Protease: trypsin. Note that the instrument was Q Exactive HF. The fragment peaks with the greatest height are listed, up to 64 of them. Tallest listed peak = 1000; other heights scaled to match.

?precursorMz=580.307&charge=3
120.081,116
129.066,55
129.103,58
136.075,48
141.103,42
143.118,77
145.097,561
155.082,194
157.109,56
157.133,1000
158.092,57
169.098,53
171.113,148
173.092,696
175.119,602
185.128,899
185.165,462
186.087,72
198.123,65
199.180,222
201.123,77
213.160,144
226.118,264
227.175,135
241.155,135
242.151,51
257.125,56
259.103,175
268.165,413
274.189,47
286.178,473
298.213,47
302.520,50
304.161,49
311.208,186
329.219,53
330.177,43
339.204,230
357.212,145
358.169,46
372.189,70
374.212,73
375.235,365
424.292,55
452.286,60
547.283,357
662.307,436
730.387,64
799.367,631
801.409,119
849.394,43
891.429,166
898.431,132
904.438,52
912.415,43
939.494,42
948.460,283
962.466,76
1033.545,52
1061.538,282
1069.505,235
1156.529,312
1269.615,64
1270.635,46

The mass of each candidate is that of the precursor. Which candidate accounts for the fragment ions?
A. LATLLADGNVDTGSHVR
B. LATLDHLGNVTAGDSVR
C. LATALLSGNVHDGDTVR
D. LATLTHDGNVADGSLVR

C

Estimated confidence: near certain, 99%
Identified fragments: 175.12 is y1+, 274.19 is y2+, 375.24 is y3+, 547.28 is y5+, 662.31 is y6+, 799.37 is y7+, 898.43 is y8+, 1069.51 is y10+, 1156.53 is y11+, 1269.62 is y12+, 185.13 is b2+, 286.18 is b3+, 357.21 is b4+, 157.11 is y1-H2O+, 158.09 is y1-NH3+, 268.17 is b3-H2O+, 339.20 is b4-H2O+, 452.29 is b5-H2O+, 157.13 is a2+, 329.22 is a4+, 145.10 is internal-AT-CO, 155.08 is internal-AT-H2O, 173.09 is internal-AT, 199.18 is internal-LL-CO, 201.12 is internal-LS, 227.18 is internal-LL, 259.10 is internal-SGN, 298.21 is internal-ALL, 358.17 is internal-SGNV, 372.19 is internal-LSGN